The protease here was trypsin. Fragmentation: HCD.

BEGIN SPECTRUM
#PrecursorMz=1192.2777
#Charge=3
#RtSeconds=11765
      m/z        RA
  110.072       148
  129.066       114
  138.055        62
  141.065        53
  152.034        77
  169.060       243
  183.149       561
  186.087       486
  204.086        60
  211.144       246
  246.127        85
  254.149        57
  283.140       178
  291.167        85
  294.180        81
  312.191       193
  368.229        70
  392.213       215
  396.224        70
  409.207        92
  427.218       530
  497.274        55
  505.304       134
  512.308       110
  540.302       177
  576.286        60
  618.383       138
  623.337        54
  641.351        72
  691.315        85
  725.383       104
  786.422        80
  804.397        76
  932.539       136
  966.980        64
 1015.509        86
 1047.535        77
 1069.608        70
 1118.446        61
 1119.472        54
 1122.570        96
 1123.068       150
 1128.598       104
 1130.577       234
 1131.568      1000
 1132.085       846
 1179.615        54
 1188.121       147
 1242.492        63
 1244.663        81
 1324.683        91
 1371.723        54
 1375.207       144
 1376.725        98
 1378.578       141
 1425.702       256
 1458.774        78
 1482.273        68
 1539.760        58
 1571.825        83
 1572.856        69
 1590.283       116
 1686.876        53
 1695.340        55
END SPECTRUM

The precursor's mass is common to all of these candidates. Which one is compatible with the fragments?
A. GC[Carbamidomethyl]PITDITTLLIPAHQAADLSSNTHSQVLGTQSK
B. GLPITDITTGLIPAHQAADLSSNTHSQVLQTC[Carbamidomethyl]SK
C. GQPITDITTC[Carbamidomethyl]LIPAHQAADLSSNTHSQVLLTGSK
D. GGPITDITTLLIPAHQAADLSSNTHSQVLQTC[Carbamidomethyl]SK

C, sequence GQPITDITTC[Carbamidomethyl]LIPAHQAADLSSNTHSQVLLTGSK.

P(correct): 99%
Labelled peaks:
* 291.167 = y_3 +GSK
* 392.213 = y_4 +T
* 505.304 = y_5 +L
* 618.383 = y_6 +L
* 932.539 = y_9 +SQV
* 1069.608 = y_10 +H
* 1371.723 = y_13 +SNT
* 1458.774 = y_14 +S
* 1571.825 = y_15 +L
* 786.422 = y_15^2
* 1686.876 = y_16 +D
* 1047.535 = y_20^2
* 1131.568 = y_22^2 +PA
* 1188.121 = y_23^2 +I
* 1244.663 = y_24^2 +L
* 1324.683 = y_25^2 +C[Carbamidomethyl]
* 1375.207 = y_26^2 +T
* 1425.702 = y_27^2 +T
* 1482.273 = y_28^2 +I
* 1539.760 = y_29^2 +D
* 1590.283 = y_30^2 +T
* 186.087 = b_2 +GQ
* 283.140 = b_3 +P
* 396.224 = b_4 +I
* 497.274 = b_5 +T
* 725.383 = b_7 +DI
* 1122.570 = y_22-18^2
* 1123.068 = y_22-17^2
* 1179.615 = y_23-17^2
* 169.060 = b_2-17
* 368.229 = a_4
* 183.149 = int(PI-28)
* 211.144 = int(PI)
* 294.180 = int(PIT-18)
* 312.191 = int(PIT)
* 427.218 = int(PITD)
* 540.302 = int(PITDI)
* 576.286 = int(PAHQAA)
* 641.351 = int(PITDIT)
* 110.072 = imm H